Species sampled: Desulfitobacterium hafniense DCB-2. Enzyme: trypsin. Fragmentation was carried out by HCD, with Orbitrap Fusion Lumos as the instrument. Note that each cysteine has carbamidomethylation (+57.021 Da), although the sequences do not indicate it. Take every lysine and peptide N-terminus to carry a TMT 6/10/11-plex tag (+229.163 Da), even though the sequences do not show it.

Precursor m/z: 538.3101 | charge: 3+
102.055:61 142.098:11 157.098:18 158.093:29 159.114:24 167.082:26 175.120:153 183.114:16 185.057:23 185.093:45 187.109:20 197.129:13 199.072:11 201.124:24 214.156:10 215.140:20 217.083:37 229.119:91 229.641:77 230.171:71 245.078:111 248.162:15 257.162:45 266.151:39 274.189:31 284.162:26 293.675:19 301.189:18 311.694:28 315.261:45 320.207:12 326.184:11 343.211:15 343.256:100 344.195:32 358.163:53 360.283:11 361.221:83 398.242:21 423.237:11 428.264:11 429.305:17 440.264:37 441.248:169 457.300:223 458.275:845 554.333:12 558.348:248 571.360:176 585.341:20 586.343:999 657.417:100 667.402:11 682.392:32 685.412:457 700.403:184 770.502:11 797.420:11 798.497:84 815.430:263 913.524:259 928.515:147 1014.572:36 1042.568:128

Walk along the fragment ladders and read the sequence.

Charge 3+ and m/z 538.3101 put the neutral mass of the precursor at 1611.908 Da.

y ladder (C-terminus first), start = water + proton (19.018):
y1 175.120: +156.102 = R
y2 274.189: +99.069 = V
y3 361.221: +87.032 = S
y4 458.275: +97.054 = P
y5 571.360: +113.085 = L/I
y6 700.403: +129.043 = E
y7 815.430: +115.027 = D
y8 928.515: +113.085 = L/I
Step from the final y ion to the whole peptide (MH+): 684.40 = an unassigned stretch

The b series is read from the N-terminus and starts from a proton (1.007):
b1 343.256: +342.249 = L/I with the terminal +229.16
b2 457.300: +114.044 = N
b3 586.343: +129.043 = E
b4 685.412: +99.069 = V
b5 798.497: +113.085 = L/I
b6 913.524: +115.027 = D
b7 1042.568: +129.044 = E

This spectrum was matched to INEVLDEIPSVR, which has a computed mass of 1611.903 Da. Caveat: nothing in these steps tells L from I.

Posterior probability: 99%
What each peak is: E immonium = 102.06; internal-PS-28 = 157.10; y(1)-17 = 158.09; internal-SV-28 = 159.11; internal-PS-18 = 167.08; y(1) = 175.12; internal-PS = 185.09; internal-SV = 187.11; internal-EV-28 = 201.12; internal-DE-28 = 217.08; internal-EV = 229.12; y(4)^2+ = 229.64; tag ion = 230.17; internal-DE = 245.08; y(2)-17 = 257.16; internal-PSV-18 = 266.15; y(2) = 274.19; internal-PSV = 284.16; a(1) = 315.26; y(3)-18 = 343.21; b(1) = 343.26; y(3)-17 = 344.20; internal-LDE = 358.16; y(3) = 361.22; a(2) = 429.31; y(4)-18 = 440.26; y(4)-17 = 441.25; b(2) = 457.30; y(4) = 458.28; y(5)-17 = 554.33; a(3) = 558.35; y(5) = 571.36; b(3) = 586.34; a(4) = 657.42; b(4)-18 = 667.40; y(6)-18 = 682.39; b(4) = 685.41; y(6) = 700.40; a(5) = 770.50; y(7)-18 = 797.42; b(5) = 798.50; y(7) = 815.43; b(6) = 913.52; y(8) = 928.52; a(7) = 1014.57; b(7) = 1042.57